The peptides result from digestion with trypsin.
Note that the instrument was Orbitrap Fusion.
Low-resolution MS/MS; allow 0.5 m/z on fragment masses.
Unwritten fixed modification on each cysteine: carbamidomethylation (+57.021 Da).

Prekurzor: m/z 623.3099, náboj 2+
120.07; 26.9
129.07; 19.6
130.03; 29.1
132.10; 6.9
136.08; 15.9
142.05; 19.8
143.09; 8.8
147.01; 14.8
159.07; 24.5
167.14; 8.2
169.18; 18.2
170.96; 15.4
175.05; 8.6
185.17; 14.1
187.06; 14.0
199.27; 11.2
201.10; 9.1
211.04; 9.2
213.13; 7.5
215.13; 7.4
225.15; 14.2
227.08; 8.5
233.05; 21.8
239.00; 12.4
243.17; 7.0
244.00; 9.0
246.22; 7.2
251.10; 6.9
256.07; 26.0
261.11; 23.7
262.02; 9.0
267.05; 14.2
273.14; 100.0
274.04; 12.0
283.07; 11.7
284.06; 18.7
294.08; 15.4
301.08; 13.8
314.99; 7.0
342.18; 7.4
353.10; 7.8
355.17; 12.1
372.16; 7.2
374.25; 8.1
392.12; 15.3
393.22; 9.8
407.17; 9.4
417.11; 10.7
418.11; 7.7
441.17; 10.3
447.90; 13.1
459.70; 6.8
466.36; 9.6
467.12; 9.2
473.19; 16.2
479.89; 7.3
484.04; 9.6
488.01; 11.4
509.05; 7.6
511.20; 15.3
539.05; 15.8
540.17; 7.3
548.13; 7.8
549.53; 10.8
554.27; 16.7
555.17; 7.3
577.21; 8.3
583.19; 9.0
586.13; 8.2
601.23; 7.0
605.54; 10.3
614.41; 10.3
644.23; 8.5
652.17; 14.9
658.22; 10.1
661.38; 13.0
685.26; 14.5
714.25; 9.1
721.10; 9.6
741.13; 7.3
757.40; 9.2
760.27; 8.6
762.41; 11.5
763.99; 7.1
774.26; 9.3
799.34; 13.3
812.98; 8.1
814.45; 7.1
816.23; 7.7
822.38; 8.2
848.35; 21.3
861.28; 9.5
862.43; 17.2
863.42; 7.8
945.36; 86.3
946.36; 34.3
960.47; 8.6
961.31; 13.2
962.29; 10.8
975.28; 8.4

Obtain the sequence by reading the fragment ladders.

The precursor has m/z 623.3099 and charge 2+, which gives a neutral mass of 1244.605 Da.

y ladder, starting at 19.018 for water plus a proton, read from the C-terminus:
y1 147.01: +127.99 = K/Q
y2 294.08: +147.07 = F
y3 407.17: +113.09 = L/I
y4 554.27: +147.10 = F
y5 685.26: +130.99 = M
y6 848.35: +163.09 = Y
y7 945.36: +97.01 = P
Delta (MH+ - last y): 300.25 = a mass that would fit H + Y, or N + W

Combined: (300.25 Da)PYMFLF(K/Q). These steps give only the mass of each gap. L stands for leucine or isoleucine, which have the same mass.

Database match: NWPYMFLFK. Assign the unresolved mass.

300.25 Da is NW, whose residues add up to 300.122.
The peptide's calculated mass is 1244.605 Da.

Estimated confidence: 99%
Peak identities:
immonium F	120.07
y1-H2O	129.07
y1-NH3	130.03
immonium Y	136.08
y1	147.01
immonium W	159.07
a2	273.14
b2-H2O	283.07
b2-NH3	284.06
y2	294.08
b2	301.08
y3	407.17
y7²⁺	473.19
y4	554.27
y4 isotope	555.17
precursor-H2O²⁺	614.41
y5	685.26
y6	848.35
y7	945.36
y7 isotope	946.36